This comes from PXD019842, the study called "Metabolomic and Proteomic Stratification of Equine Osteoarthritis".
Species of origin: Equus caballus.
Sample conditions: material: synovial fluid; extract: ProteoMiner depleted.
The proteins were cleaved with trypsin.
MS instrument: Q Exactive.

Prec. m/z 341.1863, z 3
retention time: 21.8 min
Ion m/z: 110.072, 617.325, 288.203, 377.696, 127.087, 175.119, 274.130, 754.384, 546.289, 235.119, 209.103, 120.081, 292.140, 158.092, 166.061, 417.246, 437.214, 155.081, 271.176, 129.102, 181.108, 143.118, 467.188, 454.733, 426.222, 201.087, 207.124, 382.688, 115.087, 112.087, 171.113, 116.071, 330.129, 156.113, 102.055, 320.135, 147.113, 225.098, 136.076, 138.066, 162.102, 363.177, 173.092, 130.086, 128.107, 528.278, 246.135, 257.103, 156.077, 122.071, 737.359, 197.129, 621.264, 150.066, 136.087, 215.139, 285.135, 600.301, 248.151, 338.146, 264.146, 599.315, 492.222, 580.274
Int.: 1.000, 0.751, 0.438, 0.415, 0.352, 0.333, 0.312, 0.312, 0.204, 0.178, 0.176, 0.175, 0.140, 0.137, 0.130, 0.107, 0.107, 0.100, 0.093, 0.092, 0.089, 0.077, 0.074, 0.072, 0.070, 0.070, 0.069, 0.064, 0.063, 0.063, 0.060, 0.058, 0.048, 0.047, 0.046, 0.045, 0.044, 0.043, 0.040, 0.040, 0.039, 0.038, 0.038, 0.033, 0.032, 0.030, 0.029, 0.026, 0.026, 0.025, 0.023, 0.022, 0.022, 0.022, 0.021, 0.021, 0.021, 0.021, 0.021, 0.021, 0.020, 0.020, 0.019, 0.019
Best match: LGPHAEELR
Posterior probability: 0.99
PTMs: none
Formula: C44H72N14O14
Bond coverage: 8 of 8
From protein: Apolipoprotein A-IV (APOA4, F6RZ27)
Position in protein: 138-146
Precursor neutral mass: 1020.537 Da
Annotated peaks:
  102.055 immonium E
  110.072 immonium H
  112.087 immonium R-NH3
  127.087 internal-GP-CO
  143.118 a2
  155.081 internal-GP
  158.092 y1-NH3
  171.113 b2
  173.092 internal-AE-CO
  175.119 y1
  181.108 internal-HA-CO
  201.087 internal-AE
  207.124 internal-PH-CO
  209.103 internal-HA
  235.119 internal-PH
  271.176 y2-NH3
  288.203 y2
  292.140 internal-GPH
  320.135 internal-HAE-H2O
  330.129 internal-AEE
  338.146 internal-HAE
  363.177 internal-GPHA
  377.696 y6^2
  417.246 y3
  426.222 y7^2
  454.733 y8^2
  467.188 internal-HAEE
  528.278 y4-H2O
  546.289 y4
  599.315 y5-H2O
  600.301 y5-NH3
  617.325 y5
  737.359 y6-NH3
  754.384 y6